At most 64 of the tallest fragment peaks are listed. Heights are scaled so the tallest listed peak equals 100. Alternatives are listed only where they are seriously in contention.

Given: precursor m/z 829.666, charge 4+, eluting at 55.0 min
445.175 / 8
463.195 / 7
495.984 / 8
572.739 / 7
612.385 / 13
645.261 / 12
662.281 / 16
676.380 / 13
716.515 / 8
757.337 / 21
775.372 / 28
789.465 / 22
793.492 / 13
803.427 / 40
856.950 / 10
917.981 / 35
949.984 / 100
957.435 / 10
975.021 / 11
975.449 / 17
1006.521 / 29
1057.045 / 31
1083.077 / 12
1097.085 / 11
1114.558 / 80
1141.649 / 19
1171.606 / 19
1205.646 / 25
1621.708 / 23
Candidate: QAFDEAIAELDTLGEESYKDSTLIM[Oxidation]QLLR, 90%
Chemical formula: C144H231N35O52S; Theoretical neutral mass: 3314.6228 Da; Share of listed intensity explained: 67%; Precursor neutral mass: 3314.635 Da; Stretches of unproven order: Q1-A6, A8-E9, G14-E15, E16-K19, D20-L23, M25-R29
Ions assigned:
y5: 676.380
y6: 789.465
y10: 1205.646
y14²⁺: 856.950
y16²⁺: 949.984
y17²⁺: 1006.521
y18²⁺: 1057.045
y19²⁺: 1114.558
b6: 662.281
b7: 775.372
b9: 975.449
y5-CH4SO: 612.385
y16-CH4SO²⁺: 917.981
b4-NH3: 445.175
b9-H2O: 957.435

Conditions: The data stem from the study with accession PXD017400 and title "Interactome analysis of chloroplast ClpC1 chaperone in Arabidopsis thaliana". Species sampled: Arabidopsis thaliana. The proteins were cleaved with trypsin. What were the spectra measured on? Q Exactive.